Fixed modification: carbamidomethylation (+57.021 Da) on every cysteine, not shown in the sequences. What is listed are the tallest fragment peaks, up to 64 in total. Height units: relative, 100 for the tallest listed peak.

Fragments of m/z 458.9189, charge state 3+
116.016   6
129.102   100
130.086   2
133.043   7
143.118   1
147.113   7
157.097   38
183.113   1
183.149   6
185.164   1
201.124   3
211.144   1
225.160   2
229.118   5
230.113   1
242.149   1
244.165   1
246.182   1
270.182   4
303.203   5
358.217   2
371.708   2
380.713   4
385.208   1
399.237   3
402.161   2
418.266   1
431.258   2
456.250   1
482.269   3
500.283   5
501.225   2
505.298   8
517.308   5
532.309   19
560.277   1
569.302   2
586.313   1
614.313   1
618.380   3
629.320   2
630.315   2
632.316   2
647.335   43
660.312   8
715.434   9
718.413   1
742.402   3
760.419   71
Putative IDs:
1. RIETCPISGTIK	90%
Cleavages seen: 7 of 11 | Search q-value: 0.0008 | Precursor neutral mass: 1373.735 Da
Matched peaks:
116.016   6 "?"
129.102   100 "y1-18"
130.086   2 "y1-17"
133.043   7 "C(cam) immonium"
143.118   1 "?"
147.113   7 "y1"
157.097   38 "?"
183.113   1 "?"
183.149   6 "?"
185.164   1 "?"
201.124   3 "y4-17(2+)"
211.144   1 "?"
225.160   2 "?"
229.118   5 "?"
230.113   1 "?"
242.149   1 "?"
244.165   1 "?"
246.182   1 "?"
270.182   4 "?"
303.203   5 "?"
358.217   2 "y7(2+)"
371.708   2 "?"
380.713   4 "?"
385.208   1 "?"
399.237   3 "b3"
402.161   2 "?"
418.266   1 "y4"
431.258   2 "?"
456.250   1 "?"
482.269   3 "b4-18"
500.283   5 "b4"
501.225   2 "?"
505.298   8 "y5"
517.308   5 "?"
532.309   19 "?"
560.277   1 "?"
569.302   2 "?"
586.313   1 "?"
614.313   1 "?"
618.380   3 "y6"
629.320   2 "?"
630.315   2 "?"
632.316   2 "a5"
647.335   43 "?"
660.312   8 "b5"
715.434   9 "y7"
718.413   1 "?"
742.402   3 "?"
760.419   71 "?"
Likely co-fragmented peptide: GVLDTQGVK/2 at m/z 458.76, with 157.097 [b2]; 246.182 [y2]; 270.182 [b3]; 303.203 [y3]; 385.208 [b4]; 431.258 [y4]; 532.309 [y5]; 614.313 [b6]; 647.335 [y6]; 760.419 [y7]

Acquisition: Cleaved with trypsin. Which instrument and fragmentation? Orbitrap Exploris 480 and HCD.